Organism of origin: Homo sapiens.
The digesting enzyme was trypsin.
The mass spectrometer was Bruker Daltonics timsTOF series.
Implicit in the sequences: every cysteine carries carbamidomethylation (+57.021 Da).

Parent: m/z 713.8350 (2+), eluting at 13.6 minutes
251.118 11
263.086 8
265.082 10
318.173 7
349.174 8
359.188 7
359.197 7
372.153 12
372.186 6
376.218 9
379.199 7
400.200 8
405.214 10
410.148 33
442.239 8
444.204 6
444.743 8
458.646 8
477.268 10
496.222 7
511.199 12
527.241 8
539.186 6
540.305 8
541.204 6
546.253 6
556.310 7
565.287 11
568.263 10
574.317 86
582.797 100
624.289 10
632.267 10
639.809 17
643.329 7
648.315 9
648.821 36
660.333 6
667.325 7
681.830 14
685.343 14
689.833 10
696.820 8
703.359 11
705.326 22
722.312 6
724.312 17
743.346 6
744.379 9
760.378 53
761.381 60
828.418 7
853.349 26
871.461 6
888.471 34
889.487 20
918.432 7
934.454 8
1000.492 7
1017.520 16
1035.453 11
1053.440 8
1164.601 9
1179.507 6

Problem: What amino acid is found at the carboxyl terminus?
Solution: Lysine, i.e. K.

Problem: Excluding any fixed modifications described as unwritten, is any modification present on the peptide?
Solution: Nope.

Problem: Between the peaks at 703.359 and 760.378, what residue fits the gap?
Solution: Gap of 57.019 observed, consistent with residue mass 57.021 for glycine (G).

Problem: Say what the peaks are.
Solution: 376.218: y3+ +QTK; 477.268: y4+ +T; 574.317: y5+ +P; 703.359: y6+ +E; 760.378: y7+ +G; 888.471: y8+ +K; 444.743: y8++; 1017.520: y9+ +E; 1164.601: y10+ +F; 582.797: y10++; 648.315: y11++ +M; 263.086: b2+ +MM; 724.312: b6+; 853.349: b7+ +E; 1179.507: b10+ +PTQ; 359.188: y3-NH3+; 556.310: y5-H2O+; 685.343: y6-H2O+; 743.346: y7-NH3+; 372.186: y7-NH3++; 871.461: y8-NH3+; 1000.492: y9-NH3+; 639.809: y11-NH3++; 632.267: b11-NH3++; 705.326: precursor-NH3++; 405.214: int FEK; 444.204: int EKGE

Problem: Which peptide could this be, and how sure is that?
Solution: MMFEKGEPTQTK
Confidence: 99%
Other possibilities: none